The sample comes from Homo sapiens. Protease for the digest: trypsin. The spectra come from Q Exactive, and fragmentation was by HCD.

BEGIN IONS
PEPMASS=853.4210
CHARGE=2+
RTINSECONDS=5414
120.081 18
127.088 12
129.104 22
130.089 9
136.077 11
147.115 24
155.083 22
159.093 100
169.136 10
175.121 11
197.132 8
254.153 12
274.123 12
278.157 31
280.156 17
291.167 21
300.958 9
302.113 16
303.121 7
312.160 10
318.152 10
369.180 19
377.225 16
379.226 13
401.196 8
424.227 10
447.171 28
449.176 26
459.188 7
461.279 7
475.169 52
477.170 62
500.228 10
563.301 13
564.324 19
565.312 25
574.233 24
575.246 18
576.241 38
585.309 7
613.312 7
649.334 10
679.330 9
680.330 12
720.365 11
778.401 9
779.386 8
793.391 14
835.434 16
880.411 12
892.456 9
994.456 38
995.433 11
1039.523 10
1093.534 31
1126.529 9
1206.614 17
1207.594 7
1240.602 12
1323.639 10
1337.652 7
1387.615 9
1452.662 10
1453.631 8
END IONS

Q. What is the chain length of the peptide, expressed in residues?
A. A total of 17 residues.

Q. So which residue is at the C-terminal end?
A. K, lysine.

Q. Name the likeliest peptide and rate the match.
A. GPVDMLVNC[+57.0215]AGMAVSGK (confidence 99%)

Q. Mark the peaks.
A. [(147.115, "y1"), (291.167, "y3"), (461.279, "y5"), (649.334, "y7"), (720.365, "y8"), (880.411, "y9"), (994.456, "y10"), (1093.534, "y11"), (1206.614, "y12"), (1337.652, "y13"), (1452.662, "y14"), (155.083, "b2"), (254.153, "b3"), (369.180, "b4"), (500.228, "b5"), (613.312, "b6"), (129.104, "y1-H2O"), (130.089, "y1-NH3"), (127.088, "a2"), (585.309, "a6"), (312.160, "int. PVD")]